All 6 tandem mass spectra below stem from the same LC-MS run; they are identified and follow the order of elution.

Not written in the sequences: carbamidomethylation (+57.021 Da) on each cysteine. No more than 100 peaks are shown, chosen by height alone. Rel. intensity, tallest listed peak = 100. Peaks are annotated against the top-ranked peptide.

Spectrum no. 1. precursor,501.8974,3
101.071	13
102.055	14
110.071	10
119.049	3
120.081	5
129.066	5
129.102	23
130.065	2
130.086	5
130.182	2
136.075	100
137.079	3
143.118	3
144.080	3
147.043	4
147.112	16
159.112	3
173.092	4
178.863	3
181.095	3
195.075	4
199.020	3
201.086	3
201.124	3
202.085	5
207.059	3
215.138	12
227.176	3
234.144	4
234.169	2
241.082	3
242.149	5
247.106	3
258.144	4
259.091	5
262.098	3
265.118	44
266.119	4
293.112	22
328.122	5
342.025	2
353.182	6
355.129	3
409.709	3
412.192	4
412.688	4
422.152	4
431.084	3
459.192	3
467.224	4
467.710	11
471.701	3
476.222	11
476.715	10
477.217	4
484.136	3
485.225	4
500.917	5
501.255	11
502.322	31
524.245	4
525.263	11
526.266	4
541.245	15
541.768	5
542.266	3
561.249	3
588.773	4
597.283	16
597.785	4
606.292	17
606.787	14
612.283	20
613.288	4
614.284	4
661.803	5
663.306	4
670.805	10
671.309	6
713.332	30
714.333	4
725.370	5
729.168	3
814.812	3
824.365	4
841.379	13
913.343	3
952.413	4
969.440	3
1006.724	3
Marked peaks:
| m/z | ion |
|---|---|
| 101.07 | imm(Q) |
| 102.06 | imm(E) |
| 110.07 | imm(H) |
| 129.07 | int(AG) |
| 136.08 | imm(Y) |
| 137.08 | imm(Y) 13C |
| 173.09 | int(TA) |
| 241.08 | int(EE-H2O) |
| 242.15 | int(LQ) |
| 259.09 | int(EE) |
| 265.12 | a2 |
| 266.12 | a2 13C |
| 293.11 | b2 |
| 328.12 | y3 |
| 412.19 | y8-H2O²⁺ |
| 412.69 | y8-NH3²⁺ |
| 422.15 | b3 |
| 476.22 | y9-H2O²⁺ |
| 476.72 | y9-NH3²⁺ |
| 477.22 | y9-NH3²⁺ 13C |
| 485.23 | y9²⁺ |
| 541.25 | y5 |
| 541.77 | y10²⁺ |
| 542.27 | y10²⁺ 13C |
| 588.77 | b10²⁺ |
| 597.28 | y11-H2O²⁺ |
| 597.79 | y11-H2O²⁺ 13C |
| 606.29 | y11²⁺ |
| 612.28 | y6 |
| 613.29 | y6 13C |
| 661.80 | y12-H2O²⁺ |
| 663.31 | b5 |
| 670.81 | y12²⁺ |
| 671.31 | y12²⁺ 13C |
| 713.33 | y7 |
| 714.33 | y7 13C |
| 824.37 | y8-NH3 |
| 841.38 | y8 |
| 952.41 | y9-NH3 |
| 969.44 | y9 |
Suggested sequence: YEELQQTAGRHGD (prob. 99%)

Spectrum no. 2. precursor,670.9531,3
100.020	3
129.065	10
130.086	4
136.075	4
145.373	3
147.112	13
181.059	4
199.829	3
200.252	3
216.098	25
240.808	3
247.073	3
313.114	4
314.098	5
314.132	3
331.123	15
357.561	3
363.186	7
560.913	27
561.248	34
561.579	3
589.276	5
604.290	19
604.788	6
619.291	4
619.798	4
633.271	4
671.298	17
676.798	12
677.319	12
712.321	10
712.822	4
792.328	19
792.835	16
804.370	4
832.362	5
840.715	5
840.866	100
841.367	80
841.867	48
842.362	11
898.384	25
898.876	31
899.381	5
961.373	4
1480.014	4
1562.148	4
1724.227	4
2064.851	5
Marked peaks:
| m/z | ion |
|---|---|
| 130.09 | y1-NH3 |
| 136.08 | imm(Y) |
| 147.11 | y1 |
| 216.10 | b2 |
| 313.11 | b3-H2O |
| 314.10 | b3-NH3 |
| 314.13 | int(PES) |
| 331.12 | b3 |
| 363.19 | y3 |
| 560.91 | y15³⁺ |
| 561.25 | y15³⁺ 13C |
| 561.58 | y15³⁺ 13C2 |
| 589.28 | y5 |
| 619.29 | y11²⁺ |
| 619.80 | y11²⁺ 13C |
| 676.80 | y12²⁺ |
| 712.32 | y13²⁺ |
| 712.82 | y13²⁺ 13C |
| 792.33 | y14²⁺ |
| 792.84 | y14²⁺ 13C |
| 804.37 | y8 |
| 832.36 | y15-NH3²⁺ |
| 840.87 | y15²⁺ |
| 841.37 | y15²⁺ 13C |
| 841.87 | y15²⁺ 13C2 |
| 842.36 | y15²⁺ 13C3 |
| 898.38 | y16²⁺ |
Suggested sequence: TNDPCADNYRGSAPESEK (prob. 99%)

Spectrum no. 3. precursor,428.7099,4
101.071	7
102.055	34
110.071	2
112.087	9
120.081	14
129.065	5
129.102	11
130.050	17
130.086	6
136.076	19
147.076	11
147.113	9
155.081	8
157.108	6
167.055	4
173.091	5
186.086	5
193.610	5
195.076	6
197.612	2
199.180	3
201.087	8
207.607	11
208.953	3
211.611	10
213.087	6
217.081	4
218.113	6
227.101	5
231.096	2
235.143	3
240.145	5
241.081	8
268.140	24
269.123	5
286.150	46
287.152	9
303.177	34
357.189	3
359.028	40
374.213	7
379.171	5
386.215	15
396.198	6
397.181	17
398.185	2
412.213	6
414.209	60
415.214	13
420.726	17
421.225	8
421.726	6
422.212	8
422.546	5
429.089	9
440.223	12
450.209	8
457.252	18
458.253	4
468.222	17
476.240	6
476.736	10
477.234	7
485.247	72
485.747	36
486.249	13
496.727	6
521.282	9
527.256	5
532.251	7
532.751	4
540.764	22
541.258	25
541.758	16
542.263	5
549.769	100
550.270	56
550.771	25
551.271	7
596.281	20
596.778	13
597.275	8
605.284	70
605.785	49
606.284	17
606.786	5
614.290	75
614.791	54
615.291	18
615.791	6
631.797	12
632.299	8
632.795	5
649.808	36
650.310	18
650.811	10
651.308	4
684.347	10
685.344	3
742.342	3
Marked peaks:
| m/z | ion |
|---|---|
| 101.07 | imm(Q) |
| 102.06 | imm(E) |
| 112.09 | imm(R-NH3) |
| 120.08 | imm(F) |
| 129.07 | y1-H2O |
| 130.05 | y1-NH3 |
| 136.08 | imm(Y) |
| 147.08 | y1 |
| 201.09 | y2-NH3 |
| 207.61 | b3²⁺ |
| 218.11 | y2 |
| 268.14 | b2-H2O |
| 269.12 | b2-NH3 |
| 286.15 | b2 |
| 287.15 | b2 13C |
| 357.19 | y3-NH3 |
| 374.21 | y3 |
| 386.22 | a3 |
| 396.20 | b3-H2O |
| 397.18 | b3-NH3 |
| 398.19 | b3-NH3 13C |
| 412.21 | y6-NH3²⁺ |
| 414.21 | b3 |
| 415.21 | b3 13C |
| 420.73 | y6²⁺ |
| 421.23 | y6²⁺ 13C |
| 421.73 | y6²⁺ 13C2 |
| 457.25 | a4 |
| 458.25 | a4 13C |
| 468.22 | b4-NH3 |
| 476.24 | y7-H2O²⁺ |
| 476.74 | y7-NH3²⁺ |
| 477.23 | y7-NH3²⁺ 13C |
| 485.25 | b4 |
| 486.25 | b4 13C |
| 521.28 | y4 |
| 540.76 | y8-H2O²⁺ |
| 541.26 | y8-NH3²⁺ |
| 541.76 | y8-NH3²⁺ 13C |
| 542.26 | y8-NH3²⁺ 13C2 |
| 549.77 | y8²⁺ |
| 550.27 | y8²⁺ 13C |
| 550.77 | y8²⁺ 13C2 |
| 551.27 | y8²⁺ 13C3 |
| 596.28 | int(ERYF) |
| 605.28 | y9-H2O²⁺ |
| 605.79 | y9-H2O²⁺ 13C |
| 606.28 | y9-H2O²⁺ 13C2 |
| 606.79 | y9-H2O²⁺ 13C3 |
| 614.29 | b5 |
| 615.29 | b5 13C |
| 649.81 | y10²⁺ |
| 650.31 | y10²⁺ 13C |
| 650.81 | y10²⁺ 13C2 |
| 651.31 | y10²⁺ 13C3 |
| 684.35 | y5 |
Suggested sequence: REQAEEERYFRAQ (prob. 99%)

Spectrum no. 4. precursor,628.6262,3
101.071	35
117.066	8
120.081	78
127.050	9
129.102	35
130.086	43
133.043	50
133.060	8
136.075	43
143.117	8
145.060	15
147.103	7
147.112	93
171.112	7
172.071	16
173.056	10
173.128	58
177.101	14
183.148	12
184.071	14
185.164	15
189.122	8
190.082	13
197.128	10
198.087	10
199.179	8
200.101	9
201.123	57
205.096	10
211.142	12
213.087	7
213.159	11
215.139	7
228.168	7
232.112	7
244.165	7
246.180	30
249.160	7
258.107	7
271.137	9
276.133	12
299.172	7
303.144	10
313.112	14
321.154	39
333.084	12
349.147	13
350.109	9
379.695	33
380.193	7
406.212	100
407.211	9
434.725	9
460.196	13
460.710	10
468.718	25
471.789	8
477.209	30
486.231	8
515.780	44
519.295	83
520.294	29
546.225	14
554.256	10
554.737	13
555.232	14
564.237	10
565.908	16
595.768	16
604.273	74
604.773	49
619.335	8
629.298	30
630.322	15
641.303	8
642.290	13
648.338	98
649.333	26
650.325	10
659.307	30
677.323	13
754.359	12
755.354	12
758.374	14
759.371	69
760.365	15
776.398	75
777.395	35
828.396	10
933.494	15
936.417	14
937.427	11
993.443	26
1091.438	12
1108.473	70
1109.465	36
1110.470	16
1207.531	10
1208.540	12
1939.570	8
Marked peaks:
| m/z | ion |
|---|---|
| 101.07 | imm(Q) |
| 117.07 | a2 |
| 120.08 | imm(F) |
| 127.05 | b2-H2O |
| 129.10 | y1-H2O |
| 130.09 | y1-NH3 |
| 133.04 | imm(C(cam)) |
| 145.06 | b2 |
| 147.11 | y1 |
| 173.06 | int(N[+0.9840]G) |
| 173.13 | int(SI-CO) |
| 177.10 | int(GF-CO) |
| 184.07 | b3-H2O |
| 185.16 | int(IV-CO) |
| 201.12 | int(SI) |
| 205.10 | int(GF) |
| 213.16 | int(IV) |
| 228.17 | y2-H2O |
| 246.18 | y2 |
| 258.11 | int(QE) |
| 276.13 | int(FQ) |
| 321.15 | a4 |
| 333.08 | int(N[+0.9840]GC) |
| 349.15 | b4 |
| 379.70 | y6-H2O²⁺ |
| 406.21 | y3 |
| 407.21 | y3 13C |
| 460.20 | y7-NH3²⁺ |
| 468.72 | y7²⁺ |
| 477.21 | b5 |
| 519.30 | y4 |
| 520.29 | y4 13C |
| 546.23 | b6-H2O |
| 554.74 | y9²⁺ |
| 564.24 | b6 |
| 595.77 | y10-NH3²⁺ |
| 604.27 | y10²⁺ |
| 604.77 | y10²⁺ 13C |
| 630.32 | y5-H2O |
| 648.34 | y5 |
| 649.33 | a7 |
| 659.31 | b7-H2O |
| 677.32 | b7 |
| 758.37 | b8-H2O |
| 759.37 | b8-NH3 |
| 776.40 | b8 |
| 777.40 | b8 13C |
| 936.42 | y7 |
| 937.43 | y7 13C |
| 993.44 | y8 |
| 1091.44 | b11-NH3 |
| 1108.47 | b11 |
| 1207.53 | y10 |
| 1208.54 | y10 13C |
Suggested sequence: GSGFQSIVN[+0.9840]GCQEICVK (prob. 99%)

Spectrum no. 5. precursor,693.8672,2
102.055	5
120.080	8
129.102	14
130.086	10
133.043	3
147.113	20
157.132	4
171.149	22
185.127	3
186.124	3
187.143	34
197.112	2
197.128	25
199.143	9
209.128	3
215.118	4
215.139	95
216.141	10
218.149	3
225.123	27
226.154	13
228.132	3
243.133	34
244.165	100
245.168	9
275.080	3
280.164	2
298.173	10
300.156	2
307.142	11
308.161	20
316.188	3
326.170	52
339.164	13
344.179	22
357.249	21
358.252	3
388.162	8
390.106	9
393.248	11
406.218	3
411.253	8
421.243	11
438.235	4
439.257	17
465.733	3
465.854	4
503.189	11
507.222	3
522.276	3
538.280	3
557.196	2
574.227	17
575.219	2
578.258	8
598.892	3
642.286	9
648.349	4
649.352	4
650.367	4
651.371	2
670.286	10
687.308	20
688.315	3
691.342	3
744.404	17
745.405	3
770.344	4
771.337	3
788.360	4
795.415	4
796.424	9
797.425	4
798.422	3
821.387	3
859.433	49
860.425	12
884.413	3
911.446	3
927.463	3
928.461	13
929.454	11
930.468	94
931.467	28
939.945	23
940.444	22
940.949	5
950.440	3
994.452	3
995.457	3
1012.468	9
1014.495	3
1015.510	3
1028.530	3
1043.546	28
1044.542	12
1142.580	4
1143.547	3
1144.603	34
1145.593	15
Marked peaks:
| m/z | ion |
|---|---|
| 102.06 | a1 |
| 129.10 | y1-H2O |
| 130.09 | y1-NH3 |
| 133.04 | imm(C(cam)) |
| 147.11 | y1 |
| 157.13 | int(LA-CO) |
| 185.13 | int(LA) |
| 215.14 | a2 |
| 216.14 | a2 13C |
| 225.12 | b2-H2O |
| 226.15 | y2-H2O |
| 228.13 | int(NL) |
| 243.13 | b2 |
| 244.17 | y2 |
| 245.17 | y2 13C |
| 275.08 | int(CN) |
| 300.16 | int(LAD) |
| 316.19 | a3 |
| 326.17 | b3-H2O |
| 344.18 | b3 |
| 357.25 | y3 |
| 358.25 | y3 13C |
| 388.16 | int(CNL) |
| 390.11 | int(DCN) |
| 439.26 | b4-H2O |
| 465.73 | y8²⁺ |
| 503.19 | int(DCNL) |
| 522.28 | y9²⁺ |
| 744.40 | y6 |
| 745.41 | y6 13C |
| 859.43 | y7 |
| 930.47 | y8 |
| 931.47 | y8 13C |
| 1012.47 | b9-H2O |
| 1043.55 | y9 |
| 1044.54 | y9 13C |
| 1144.60 | y10 |
Suggested sequence: ELTLADCNLLPK (prob. 99%)

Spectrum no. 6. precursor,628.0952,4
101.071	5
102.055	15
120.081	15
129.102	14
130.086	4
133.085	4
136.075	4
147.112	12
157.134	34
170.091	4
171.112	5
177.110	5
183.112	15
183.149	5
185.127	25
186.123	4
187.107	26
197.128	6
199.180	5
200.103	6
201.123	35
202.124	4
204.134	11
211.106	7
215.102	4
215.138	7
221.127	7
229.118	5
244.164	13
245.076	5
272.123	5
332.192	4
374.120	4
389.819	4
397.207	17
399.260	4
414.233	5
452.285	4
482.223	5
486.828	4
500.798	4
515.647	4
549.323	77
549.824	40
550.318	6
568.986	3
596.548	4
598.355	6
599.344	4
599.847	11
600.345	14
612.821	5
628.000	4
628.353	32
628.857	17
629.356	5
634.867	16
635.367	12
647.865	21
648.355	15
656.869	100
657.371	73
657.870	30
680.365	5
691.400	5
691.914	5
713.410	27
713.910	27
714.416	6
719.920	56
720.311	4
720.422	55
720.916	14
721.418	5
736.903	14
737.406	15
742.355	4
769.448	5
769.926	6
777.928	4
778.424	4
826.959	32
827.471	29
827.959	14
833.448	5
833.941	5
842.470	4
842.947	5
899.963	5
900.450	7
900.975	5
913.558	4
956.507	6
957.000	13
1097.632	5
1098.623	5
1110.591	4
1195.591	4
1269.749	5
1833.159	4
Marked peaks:
| m/z | ion |
|---|---|
| 101.07 | imm(Q) |
| 102.06 | imm(E) |
| 129.10 | y1-H2O |
| 130.09 | y1-NH3 |
| 147.11 | y1 |
| 157.13 | a2 |
| 171.11 | int(LG) |
| 185.13 | b2 |
| 186.12 | y2-H2O |
| 187.11 | y2-NH3 |
| 197.13 | int(PV) |
| 200.10 | int(AQ) |
| 201.12 | int(LD-CO) |
| 202.12 | int(LD-CO) 13C |
| 204.13 | y2 |
| 215.14 | int(LT) |
| 229.12 | int(LD) |
| 245.08 | int(DE) |
| 332.19 | y3 |
| 374.12 | int(DEE) |
| 399.26 | b4 |
| 414.23 | y4-NH3 |
| 452.29 | b5-H2O |
| 500.80 | y9²⁺ |
| 549.32 | y10²⁺ |
| 549.82 | y10²⁺ 13C |
| 598.36 | b6 |
| 599.85 | y11²⁺ |
| 600.35 | y11²⁺ 13C |
| 647.87 | y13-H2O²⁺ |
| 648.36 | y13-NH3²⁺ |
| 656.87 | y13²⁺ |
| 657.37 | y13²⁺ 13C |
| 657.87 | y13²⁺ 13C2 |
| 713.41 | y14²⁺ |
| 713.91 | y14²⁺ 13C |
| 714.42 | y14²⁺ 13C2 |
| 777.93 | y15²⁺ |
| 778.42 | y15²⁺ 13C |
| 833.45 | y16-H2O²⁺ |
| 833.94 | y16-NH3²⁺ |
| 899.96 | y17²⁺ |
| 956.51 | y18²⁺ |
| 957.00 | y18²⁺ 13C |
| 1097.63 | y10 |
Suggested sequence: AILTAQLDEELGGTPVQSRVVQGK (prob. 99%)

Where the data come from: Taxonomy: Homo sapiens. Fragmentation mode: HCD.